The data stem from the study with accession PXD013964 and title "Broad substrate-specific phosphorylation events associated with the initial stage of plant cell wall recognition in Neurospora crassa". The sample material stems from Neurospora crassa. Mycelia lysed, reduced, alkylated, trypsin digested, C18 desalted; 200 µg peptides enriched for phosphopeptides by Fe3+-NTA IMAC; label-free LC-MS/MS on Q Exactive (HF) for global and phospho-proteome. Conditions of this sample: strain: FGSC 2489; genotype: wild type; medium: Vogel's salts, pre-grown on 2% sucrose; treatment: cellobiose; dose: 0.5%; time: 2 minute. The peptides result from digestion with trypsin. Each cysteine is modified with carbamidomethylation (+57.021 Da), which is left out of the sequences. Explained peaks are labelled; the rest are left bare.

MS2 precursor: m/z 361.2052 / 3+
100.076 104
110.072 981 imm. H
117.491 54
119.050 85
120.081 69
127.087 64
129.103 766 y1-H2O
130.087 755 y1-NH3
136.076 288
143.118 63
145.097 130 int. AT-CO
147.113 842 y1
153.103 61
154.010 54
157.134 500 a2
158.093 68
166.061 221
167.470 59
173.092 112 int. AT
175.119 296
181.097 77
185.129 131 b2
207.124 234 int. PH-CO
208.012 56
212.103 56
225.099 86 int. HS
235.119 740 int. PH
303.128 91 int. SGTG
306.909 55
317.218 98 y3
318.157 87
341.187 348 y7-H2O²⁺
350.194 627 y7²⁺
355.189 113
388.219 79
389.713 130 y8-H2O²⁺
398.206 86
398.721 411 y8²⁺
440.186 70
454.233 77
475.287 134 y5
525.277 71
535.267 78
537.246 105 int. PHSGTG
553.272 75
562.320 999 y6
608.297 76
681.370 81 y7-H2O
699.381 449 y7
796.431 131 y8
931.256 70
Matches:
#1 LATPHSGTGIK | 99%
PTMs: none
From protein: Mitochondrial-processing peptidase subunit beta (pep, P11913)
Termini: one end was not made by the enzyme